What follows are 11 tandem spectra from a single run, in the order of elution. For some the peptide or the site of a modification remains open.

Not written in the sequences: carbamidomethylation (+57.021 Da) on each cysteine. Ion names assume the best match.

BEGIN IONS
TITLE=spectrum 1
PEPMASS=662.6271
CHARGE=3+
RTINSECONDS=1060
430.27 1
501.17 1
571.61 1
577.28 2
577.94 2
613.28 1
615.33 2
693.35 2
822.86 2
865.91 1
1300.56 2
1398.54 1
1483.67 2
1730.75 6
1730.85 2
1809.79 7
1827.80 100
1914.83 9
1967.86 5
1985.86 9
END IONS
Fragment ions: 430.27 [y4], 615.33 [y12^2], 1483.67 [y14], 1730.75 [y16], 1827.80 [y17], 1914.83 [y18], 693.35 [y14-H3PO4^2], 1809.79 [y17-H2O], 1985.86 [precursor]
Shortlist:
1. ASPSCSS[+79.9663]PTRDSSGVPVSK (prob. 65%)
2. ASPSCS[+79.9663]SPTRDSSGVPVSK (prob. 20%)
3. something else (prob. 15%)

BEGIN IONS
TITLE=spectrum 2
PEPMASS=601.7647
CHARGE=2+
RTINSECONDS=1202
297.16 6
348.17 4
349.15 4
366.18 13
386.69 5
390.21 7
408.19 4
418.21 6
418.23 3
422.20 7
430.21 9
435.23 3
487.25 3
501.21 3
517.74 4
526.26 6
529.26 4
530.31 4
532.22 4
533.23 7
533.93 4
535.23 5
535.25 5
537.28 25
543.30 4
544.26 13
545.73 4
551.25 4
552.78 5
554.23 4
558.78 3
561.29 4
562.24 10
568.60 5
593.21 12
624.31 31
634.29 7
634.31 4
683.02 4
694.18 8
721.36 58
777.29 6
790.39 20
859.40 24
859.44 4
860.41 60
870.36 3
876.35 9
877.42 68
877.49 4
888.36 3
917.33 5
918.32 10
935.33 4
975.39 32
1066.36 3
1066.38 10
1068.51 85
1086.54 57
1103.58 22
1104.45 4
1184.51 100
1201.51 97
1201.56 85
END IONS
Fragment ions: 390.21 [y3], 537.28 [y4], 624.31 [y5], 721.36 [y6], 888.36 [y7], 975.39 [y8], 790.39 [y7-H3PO4], 870.36 [y7-H2O], 877.42 [y8-H3PO4], 297.16 [b3-H2O], 552.78 [precursor-H3PO4^2]
Shortlist:
1. QVSS[+79.9663]PSFTNR (prob. 99%)

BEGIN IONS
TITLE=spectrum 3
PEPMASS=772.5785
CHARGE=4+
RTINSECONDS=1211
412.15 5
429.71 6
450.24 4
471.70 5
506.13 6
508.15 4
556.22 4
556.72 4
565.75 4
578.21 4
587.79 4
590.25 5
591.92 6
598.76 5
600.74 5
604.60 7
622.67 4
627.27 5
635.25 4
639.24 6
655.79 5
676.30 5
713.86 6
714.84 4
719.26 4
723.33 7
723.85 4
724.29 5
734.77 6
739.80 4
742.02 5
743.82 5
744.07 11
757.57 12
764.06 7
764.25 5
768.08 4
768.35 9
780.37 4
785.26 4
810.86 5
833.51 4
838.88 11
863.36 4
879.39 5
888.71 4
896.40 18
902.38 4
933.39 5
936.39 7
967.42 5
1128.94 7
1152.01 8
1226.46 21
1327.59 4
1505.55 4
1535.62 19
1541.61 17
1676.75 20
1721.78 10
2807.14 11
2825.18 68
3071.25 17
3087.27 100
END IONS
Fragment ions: 587.79 [y10^2], 1676.75 [y15], 838.88 [y15^2], 1152.01 [y22^2], 768.35 [y22^3], 2825.18 [y26], 743.82 [y27^4], 506.13 [b3], 578.21 [b10^2], 1226.46 [b11], 734.77 [b14^2], 2807.14 [y26-H2O], 3087.27 [precursor], 744.07 [y27^4 M+1]
Shortlist:
1. DFY[+79.9663]AAHPSADAANGSNEDRGEVADEDKR (prob. 90%)

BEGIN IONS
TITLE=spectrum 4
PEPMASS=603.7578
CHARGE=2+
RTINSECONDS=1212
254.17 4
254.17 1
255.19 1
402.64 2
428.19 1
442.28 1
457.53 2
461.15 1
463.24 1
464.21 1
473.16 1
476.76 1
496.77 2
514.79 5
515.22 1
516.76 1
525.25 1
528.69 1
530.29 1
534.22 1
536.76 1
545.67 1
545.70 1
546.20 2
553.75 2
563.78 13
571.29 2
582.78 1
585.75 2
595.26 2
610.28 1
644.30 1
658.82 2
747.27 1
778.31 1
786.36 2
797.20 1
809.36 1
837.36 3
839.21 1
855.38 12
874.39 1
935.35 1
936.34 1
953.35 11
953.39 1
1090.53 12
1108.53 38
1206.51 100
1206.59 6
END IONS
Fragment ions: 442.28 [y4], 786.36 [y6], 953.35 [y7], 935.35 [b7], 855.38 [y7-H3PO4], 936.34 [y7-NH3], 428.19 [y7-H3PO4^2], 837.36 [b7-H3PO4], 1206.51 [precursor]
Shortlist:
1. RPS[+79.9663]TY[+79.9663]GIPR (prob. 80%)
2. RPST[+79.9663]Y[+79.9663]GIPR (prob. 5%)

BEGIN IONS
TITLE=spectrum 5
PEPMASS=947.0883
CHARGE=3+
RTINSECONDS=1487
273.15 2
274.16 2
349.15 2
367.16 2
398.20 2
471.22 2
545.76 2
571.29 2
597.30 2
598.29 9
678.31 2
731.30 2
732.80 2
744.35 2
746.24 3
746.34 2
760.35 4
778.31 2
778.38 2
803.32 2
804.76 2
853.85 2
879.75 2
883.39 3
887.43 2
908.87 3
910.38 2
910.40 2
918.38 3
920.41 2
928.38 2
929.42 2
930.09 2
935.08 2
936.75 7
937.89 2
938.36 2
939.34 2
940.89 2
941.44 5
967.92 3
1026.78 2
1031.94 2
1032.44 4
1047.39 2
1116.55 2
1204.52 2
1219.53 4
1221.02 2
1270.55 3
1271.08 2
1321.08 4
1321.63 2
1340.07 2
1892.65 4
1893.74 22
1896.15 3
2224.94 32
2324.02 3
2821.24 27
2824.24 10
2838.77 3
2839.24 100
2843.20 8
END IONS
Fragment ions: 731.30 [y12^2], 853.85 [y15^2], 2224.94 [y19], 2324.02 [y20], 1219.53 [y21^2], 778.38 [b7], 908.87 [y16-H2O^2], 597.30 [b6-H2O], 598.29 [b6-NH3], 273.15 [a3], 2839.24 [precursor]
Shortlist:
1. QATTNVYQVQTGSEY[+79.9663]TDTSNHSSLK (prob. 85%)
2. something else (prob. 15%)

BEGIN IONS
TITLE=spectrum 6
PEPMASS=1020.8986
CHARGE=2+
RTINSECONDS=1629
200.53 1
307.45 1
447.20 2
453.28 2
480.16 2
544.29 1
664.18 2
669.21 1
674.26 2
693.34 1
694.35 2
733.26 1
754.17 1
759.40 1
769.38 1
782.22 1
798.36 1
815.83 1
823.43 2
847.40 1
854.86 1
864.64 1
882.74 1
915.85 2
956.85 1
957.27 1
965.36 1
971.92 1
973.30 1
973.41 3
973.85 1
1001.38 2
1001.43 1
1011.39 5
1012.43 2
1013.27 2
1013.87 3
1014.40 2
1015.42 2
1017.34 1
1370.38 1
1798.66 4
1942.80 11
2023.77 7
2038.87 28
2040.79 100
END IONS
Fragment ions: 1013.27 [y8], 1798.66 [y15], 453.28 [b4], 971.92 [precursor-H3PO4^2], 2040.79 [precursor]
Shortlist:
1. NKPLSDMELNSS[+79.9663]SEDS[+79.9663]K (prob. 10%)
2. NKPLSDMELNSSS[+79.9663]EDS[+79.9663]K (prob. 10%)
3. NKPLSDMELNS[+79.9663]SSEDS[+79.9663]K (prob. 10%)
4. NKPLS[+79.9663]DMELNSSSEDS[+79.9663]K (prob. 5%)
5. something else (prob. 65%)

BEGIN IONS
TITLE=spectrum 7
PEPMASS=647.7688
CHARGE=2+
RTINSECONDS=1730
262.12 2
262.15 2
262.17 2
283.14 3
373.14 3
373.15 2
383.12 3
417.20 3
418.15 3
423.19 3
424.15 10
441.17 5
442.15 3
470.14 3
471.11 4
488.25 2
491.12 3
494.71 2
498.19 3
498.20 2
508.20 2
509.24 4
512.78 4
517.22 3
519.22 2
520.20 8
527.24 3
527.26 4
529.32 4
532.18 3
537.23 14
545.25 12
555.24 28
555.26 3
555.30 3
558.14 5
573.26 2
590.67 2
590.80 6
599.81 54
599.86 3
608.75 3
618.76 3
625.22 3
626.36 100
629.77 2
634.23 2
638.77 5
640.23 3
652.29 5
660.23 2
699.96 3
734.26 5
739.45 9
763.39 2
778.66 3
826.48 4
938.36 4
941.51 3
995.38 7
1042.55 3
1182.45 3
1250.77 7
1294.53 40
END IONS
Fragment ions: 418.15 [y2], 517.22 [y3], 734.26 [y5], 441.17 [y6^2], 938.36 [y7], 995.38 [y8], 498.19 [y8^2], 660.23 [y4-NH3], 638.77 [precursor-H2O^2], 1294.53 [precursor]
Shortlist:
1. IGEGGFGCVY[+79.9663]R (prob. 90%)

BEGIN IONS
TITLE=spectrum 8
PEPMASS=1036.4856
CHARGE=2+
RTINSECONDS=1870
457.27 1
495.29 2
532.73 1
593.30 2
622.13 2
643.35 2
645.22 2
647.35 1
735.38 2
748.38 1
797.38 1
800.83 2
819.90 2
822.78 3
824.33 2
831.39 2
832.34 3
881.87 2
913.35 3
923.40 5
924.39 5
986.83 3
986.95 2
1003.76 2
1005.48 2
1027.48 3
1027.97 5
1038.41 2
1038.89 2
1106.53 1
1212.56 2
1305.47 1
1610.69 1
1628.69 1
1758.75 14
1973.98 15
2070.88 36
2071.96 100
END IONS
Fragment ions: 647.35 [y6], 748.38 [y7], 1005.48 [y9], 1106.53 [y10], 1758.75 [y15], 923.40 [y16^2], 643.35 [b6-H3PO4], 1610.69 [b14-NH3], 1027.48 [precursor-H2O^2], 1027.97 [precursor-NH3^2], 2071.96 [precursor]
Shortlist:
1. LLSPYS[+79.9663]PQTQETDSAVQK (prob. 55%)
2. LLSPY[+79.9663]SPQTQETDSAVQK (prob. 30%)

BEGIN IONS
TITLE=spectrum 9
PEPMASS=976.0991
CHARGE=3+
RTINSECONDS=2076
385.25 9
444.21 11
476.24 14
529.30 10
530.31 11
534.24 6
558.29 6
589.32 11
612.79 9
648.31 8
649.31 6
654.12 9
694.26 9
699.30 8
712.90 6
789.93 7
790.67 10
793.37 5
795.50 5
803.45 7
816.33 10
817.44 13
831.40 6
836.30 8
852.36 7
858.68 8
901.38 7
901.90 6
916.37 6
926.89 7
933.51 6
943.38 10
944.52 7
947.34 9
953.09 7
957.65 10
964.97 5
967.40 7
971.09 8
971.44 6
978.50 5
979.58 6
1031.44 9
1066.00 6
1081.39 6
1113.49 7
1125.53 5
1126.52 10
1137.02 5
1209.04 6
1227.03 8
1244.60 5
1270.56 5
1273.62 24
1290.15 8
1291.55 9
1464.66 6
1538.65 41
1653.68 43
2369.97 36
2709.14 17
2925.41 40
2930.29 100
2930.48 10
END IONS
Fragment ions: 476.24 [y4], 589.32 [y5], 803.45 [y7], 1273.62 [y11], 816.33 [y13^2], 901.38 [y15^2], 1125.53 [b11], 612.79 [b12^2], 648.31 [b13^2], 1538.65 [b14], 1653.68 [b15], 2709.14 [b24], 1270.56 [y22-H2O^2]
Shortlist:
1. APEAAAAEREEVAY[+79.9663]DPEDETILEEAK (prob. 90%)

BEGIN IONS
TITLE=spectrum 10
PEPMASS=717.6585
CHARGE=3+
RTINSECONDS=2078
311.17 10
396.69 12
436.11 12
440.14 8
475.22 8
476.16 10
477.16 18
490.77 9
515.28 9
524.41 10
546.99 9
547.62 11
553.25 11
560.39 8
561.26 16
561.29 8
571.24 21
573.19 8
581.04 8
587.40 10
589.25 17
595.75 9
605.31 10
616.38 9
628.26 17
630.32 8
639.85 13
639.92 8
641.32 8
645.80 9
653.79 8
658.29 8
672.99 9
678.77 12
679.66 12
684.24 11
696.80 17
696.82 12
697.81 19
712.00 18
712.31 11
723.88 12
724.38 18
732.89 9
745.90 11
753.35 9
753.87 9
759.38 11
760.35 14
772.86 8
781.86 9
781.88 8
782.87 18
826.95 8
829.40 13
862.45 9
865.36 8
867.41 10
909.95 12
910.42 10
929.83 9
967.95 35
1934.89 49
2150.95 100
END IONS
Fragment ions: 696.80 [y12^2], 753.35 [y13^2], 781.86 [y14^2], 910.42 [y17^2], 1934.89 [y18], 967.95 [y18^2], 476.16 [b5], 589.25 [b6], 772.86 [y14-H2O^2], 829.40 [y15-H2O^2], 571.24 [b6-H2O], 628.26 [b7-H2O], 2150.95 [precursor]
Shortlist:
1. SEDSGIGLSASSPELS[+79.9663]EHLR (prob. 40%)
2. SEDSGIGLSASS[+79.9663]PELSEHLR (prob. 35%)
3. SEDSGIGLSAS[+79.9663]SPELSEHLR (prob. 10%)
4. something else (prob. 15%)

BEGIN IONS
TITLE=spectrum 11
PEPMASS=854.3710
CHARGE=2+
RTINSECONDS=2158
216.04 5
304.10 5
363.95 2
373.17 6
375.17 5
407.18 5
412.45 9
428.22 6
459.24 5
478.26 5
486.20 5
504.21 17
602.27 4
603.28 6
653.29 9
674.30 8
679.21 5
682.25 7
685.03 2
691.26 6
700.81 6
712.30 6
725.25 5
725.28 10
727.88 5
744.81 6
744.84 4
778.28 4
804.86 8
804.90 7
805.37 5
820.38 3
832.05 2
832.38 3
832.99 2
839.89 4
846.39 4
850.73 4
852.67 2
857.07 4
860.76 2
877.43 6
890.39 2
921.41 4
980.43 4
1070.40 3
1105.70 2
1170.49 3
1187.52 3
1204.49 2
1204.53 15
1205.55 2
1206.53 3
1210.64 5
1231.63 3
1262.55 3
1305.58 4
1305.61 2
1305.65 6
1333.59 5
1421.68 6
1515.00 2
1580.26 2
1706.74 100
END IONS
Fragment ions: 478.26 [y4], 820.38 [y6], 921.41 [y7], 1204.53 [y10], 1305.58 [y11], 653.29 [y11^2], 304.10 [b3], 504.21 [b5], 1187.52 [y10-NH3], 486.20 [b5-H2O], 712.30 [b7-H2O], 805.37 [precursor-H3PO4^2], 216.04 [imm Y(ph)]
Shortlist:
1. MGDVTPEGTY[+79.9663]VSPFK (prob. 90%)

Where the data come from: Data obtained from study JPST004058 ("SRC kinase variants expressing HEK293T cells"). organism=Homo sapiens. enzyme=trypsin.